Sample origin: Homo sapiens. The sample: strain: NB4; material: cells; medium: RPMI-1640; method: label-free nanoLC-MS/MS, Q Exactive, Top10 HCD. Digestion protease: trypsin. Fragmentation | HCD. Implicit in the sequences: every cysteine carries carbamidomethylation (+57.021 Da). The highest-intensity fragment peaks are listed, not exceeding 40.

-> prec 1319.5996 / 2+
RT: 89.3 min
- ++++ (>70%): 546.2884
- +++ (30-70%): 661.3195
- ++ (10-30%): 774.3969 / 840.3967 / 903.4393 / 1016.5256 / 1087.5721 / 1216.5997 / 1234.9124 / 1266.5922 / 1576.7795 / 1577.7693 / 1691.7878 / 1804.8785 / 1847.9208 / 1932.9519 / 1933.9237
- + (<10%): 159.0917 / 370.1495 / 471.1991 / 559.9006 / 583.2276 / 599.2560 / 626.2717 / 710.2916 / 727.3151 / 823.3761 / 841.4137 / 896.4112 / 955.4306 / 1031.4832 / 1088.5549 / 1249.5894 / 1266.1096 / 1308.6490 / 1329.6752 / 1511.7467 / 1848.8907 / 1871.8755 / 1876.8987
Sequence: [Carbamyl]-M[Oxidation]SNWQGAIDSCLEALELDPSNTK
Assignment confidence: 90%
Error: +6.0 ppm; Share of listed intensity explained: 58%; Bond coverage: 12 of 22
Matched peaks: 159.0917 immonium W | 546.2884 y5 | 661.3195 y6 | 774.3969 y7 | 903.4393 y8 | 1016.5256 y9 | 1087.5721 y10 | 1216.5997 y11 | 1329.6752 y12 | 1576.7795 y14 | 1577.7693 y14 13C | 1691.7878 y15 | 1804.8785 y16 | 1932.9519 y18